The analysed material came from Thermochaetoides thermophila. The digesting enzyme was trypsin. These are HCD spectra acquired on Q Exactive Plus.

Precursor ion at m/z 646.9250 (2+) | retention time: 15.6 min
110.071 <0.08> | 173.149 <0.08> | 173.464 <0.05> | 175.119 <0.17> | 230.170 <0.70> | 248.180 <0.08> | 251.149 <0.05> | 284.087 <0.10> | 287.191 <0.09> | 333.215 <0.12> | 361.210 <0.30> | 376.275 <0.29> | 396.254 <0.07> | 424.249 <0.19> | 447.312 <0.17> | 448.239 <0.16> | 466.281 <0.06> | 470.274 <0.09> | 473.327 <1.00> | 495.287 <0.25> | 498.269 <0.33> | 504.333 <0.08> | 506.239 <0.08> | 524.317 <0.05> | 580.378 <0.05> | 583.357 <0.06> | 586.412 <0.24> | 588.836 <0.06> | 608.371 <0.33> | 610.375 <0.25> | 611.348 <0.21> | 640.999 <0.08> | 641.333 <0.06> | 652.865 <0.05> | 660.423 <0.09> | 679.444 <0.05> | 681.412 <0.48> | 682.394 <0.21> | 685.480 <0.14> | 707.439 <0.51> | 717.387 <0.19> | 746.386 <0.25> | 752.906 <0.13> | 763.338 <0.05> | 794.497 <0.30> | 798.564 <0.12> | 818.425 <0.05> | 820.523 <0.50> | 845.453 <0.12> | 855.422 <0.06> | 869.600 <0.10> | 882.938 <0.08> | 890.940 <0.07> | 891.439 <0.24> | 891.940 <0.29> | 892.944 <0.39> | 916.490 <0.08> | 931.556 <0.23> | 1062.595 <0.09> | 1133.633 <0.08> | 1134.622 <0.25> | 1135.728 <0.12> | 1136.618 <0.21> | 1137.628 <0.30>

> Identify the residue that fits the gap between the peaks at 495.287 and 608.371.
The residue mass of leucine or isoleucine (L/I) is 113.084, which matches the gap of 113.084.

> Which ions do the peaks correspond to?
110.071 H immonium; 230.170 cleaved tag; 287.191 b1; 376.275 y1; 396.254 a2; 424.249 b2; 473.327 y2; 495.287 b3; 580.378 a4; 586.412 y3; 608.371 b4; 679.444 a5; 685.480 y4; 707.439 b5; 798.564 y5; 820.523 b6; 869.600 y6

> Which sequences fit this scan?
(tmt)-GHALVIPK(tmt) - almost certain, 99%
Likely co-fragmented peptide: (tmt)-MHLAYAK(tmt), charge 2, m/z 646.38; its peaks: 447.312 y2; 498.269 b2; 610.375 y3; 611.348 b3; 681.412 y4; 682.394 b4; 794.497 y5; 845.453 b5; 916.490 b6; 931.556 y6